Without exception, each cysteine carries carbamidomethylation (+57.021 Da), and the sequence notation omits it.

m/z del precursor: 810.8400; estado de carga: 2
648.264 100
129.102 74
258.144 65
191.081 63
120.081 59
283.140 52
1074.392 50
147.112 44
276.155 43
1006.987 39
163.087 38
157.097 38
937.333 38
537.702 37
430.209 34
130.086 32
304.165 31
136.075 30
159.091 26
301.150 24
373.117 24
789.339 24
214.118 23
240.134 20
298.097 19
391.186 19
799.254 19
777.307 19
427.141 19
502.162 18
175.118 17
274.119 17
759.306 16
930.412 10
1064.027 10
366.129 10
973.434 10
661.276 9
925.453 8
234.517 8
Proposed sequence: [Carbamyl]-LGSFVHCEPCDEK
Assignment confidence: confident, 99%
Modified residues: carbamylation on the N-terminus
Error: -3.3 ppm
Bond coverage: 10 of 12
Source protein: Insulin-like growth factor-binding protein 5 (IGFBP5, P24593)
Precursor neutral mass: 1619.665 Da
Order not fixed by the main ion series: F4-V5, P9-C10
Peak assignments:
648.26 → y5
129.10 → a1
258.14 → y2-H2O
120.08 → imm. F
283.14 → b3-H2O
1074.39 → y8
147.11 → y1
276.16 → y2
157.10 → b1
937.33 → y7
537.70 → y8²⁺
430.21 → b4-H2O
130.09 → y1-NH3
301.15 → b3
373.12 → int. PCD
214.12 → b2
298.10 → int. HC
391.19 → y3
777.31 → y6
427.14 → int. HCE
502.16 → int. EPCD

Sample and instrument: The material is from Homo sapiens. The sample: material: lung tissue; clinical group: lung squamous cell carcinoma tumor; method: label-free LC-MS/MS, Q Exactive, basic reversed-phase fractionation; fraction: bRPLC fraction 09. For these spectra the fragmentation method was HCD.